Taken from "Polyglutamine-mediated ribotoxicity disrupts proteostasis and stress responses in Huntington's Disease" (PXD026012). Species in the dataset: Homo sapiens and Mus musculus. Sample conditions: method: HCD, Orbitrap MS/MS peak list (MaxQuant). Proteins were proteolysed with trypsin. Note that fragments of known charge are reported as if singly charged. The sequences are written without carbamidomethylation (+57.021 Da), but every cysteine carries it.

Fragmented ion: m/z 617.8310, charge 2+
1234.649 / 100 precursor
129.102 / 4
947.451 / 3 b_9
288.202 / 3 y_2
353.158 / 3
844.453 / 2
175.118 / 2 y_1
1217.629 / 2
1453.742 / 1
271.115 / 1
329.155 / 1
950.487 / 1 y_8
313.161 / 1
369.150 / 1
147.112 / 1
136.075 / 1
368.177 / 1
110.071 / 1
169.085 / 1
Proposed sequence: AGRGFSLEELR - 0.90
Mods: none | Matched intensity: 82% | Cleavages seen: 3 of 10 | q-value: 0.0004 | Precursor neutral mass: 1233.647 Da | Stretches of unproven order: A1-R3, G4-E9